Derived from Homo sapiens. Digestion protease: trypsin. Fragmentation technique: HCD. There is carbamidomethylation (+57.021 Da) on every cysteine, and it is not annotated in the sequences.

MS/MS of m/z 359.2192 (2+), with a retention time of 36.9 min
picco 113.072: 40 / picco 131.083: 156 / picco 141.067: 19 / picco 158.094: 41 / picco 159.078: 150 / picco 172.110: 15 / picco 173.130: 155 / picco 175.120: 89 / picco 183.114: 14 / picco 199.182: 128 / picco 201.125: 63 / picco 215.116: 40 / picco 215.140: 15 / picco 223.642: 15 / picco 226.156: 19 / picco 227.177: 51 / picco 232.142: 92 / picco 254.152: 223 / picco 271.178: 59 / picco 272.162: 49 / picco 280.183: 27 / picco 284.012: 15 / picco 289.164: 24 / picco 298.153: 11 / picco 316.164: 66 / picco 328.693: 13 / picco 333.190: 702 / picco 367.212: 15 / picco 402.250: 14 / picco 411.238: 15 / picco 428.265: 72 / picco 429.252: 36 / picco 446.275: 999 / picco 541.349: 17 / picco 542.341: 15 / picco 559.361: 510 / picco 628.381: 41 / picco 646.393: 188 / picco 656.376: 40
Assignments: 175.120 [y1], 232.142 [y2], 333.190 [y3], 446.275 [y4], 223.642 [y4^2], 559.361 [y5], 280.183 [y5^2], 646.393 [y6], 159.078 [b2], 272.162 [b3], 158.094 [y1-NH3], 215.116 [y2-NH3], 316.164 [y3-NH3], 428.265 [y4-H2O], 429.252 [y4-NH3], 541.349 [y5-H2O], 271.178 [y5-H2O^2], 628.381 [y6-H2O], 141.067 [b2-H2O], 254.152 [b3-H2O], 131.083 [a2], 173.130 [int SL-CO], 183.114 [int SL-H2O], 199.182 [int LL-CO], 201.125 [int SL], 215.140 [int LT], 227.177 [int LL]
Interpretation: ASLLTGR
Confidence in the match: 0.99
Elemental formula: C30H56N10O10
Matched intensity: 94%
Backbone bonds with an ion: 6 of 6
Protein: Arylsulfatase G (ARSG, Q96EG1)
Organism: Homo sapiens
Stretches of unproven order: none